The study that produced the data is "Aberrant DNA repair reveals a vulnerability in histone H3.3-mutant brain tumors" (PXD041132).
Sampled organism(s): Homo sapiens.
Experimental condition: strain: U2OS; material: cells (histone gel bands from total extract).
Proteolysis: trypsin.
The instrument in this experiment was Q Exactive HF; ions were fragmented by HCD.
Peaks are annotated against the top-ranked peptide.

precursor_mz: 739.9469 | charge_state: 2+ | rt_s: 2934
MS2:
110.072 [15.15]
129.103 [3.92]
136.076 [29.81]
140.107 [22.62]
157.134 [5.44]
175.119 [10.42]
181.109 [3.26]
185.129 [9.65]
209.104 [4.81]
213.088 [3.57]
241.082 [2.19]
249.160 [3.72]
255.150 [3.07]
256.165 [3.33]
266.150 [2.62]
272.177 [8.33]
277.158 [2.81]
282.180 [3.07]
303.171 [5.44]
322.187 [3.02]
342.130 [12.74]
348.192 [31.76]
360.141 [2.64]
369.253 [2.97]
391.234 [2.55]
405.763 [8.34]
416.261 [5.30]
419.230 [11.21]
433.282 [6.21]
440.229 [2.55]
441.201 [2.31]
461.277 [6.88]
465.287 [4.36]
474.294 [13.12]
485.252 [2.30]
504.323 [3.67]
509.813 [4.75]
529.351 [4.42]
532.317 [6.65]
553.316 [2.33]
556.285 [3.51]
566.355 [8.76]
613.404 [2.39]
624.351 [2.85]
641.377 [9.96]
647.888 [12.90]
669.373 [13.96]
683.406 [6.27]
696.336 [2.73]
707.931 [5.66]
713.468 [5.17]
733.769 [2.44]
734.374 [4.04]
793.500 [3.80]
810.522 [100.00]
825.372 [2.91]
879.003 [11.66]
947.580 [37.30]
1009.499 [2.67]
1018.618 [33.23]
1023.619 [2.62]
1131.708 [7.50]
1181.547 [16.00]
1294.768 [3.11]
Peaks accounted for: 175.12 is y1, 416.26 is y3, 529.35 is y4, 713.47 is y5, 810.52 is y6, 405.76 is y6^2, 947.58 is y7, 474.29 is y7^2, 1018.62 is y8, 509.81 is y8^2, 1131.71 is y9, 566.36 is y9^2, 1294.77 is y10, 647.89 is y10^2, 683.41 is y11^2, 185.13 is b2, 348.19 is b3, 461.28 is b4, 532.32 is b5, 669.37 is b6, 793.50 is y6-17, 157.13 is a2, 433.28 is a4, 641.38 is a6, 181.11 is AH-28 internal, 209.10 is AH internal, 282.18 is PK(+56.03) internal, 322.19 is IAH internal, 419.23 is AYIA internal, 485.25 is YIAH internal, 110.07 is H immonium, 136.08 is Y immonium
Possible identities:
- LAYIAHPK(+56.03)LGK(+56.03)R 90%
Modifications: propionylation on K8 and propionylation on K11
Error: +1.6 ppm
Intensity explained: 73%
Bond coverage: 10 of 11
Observed mass: 1477.879 Da
Residues the ladder does not order: G10-K11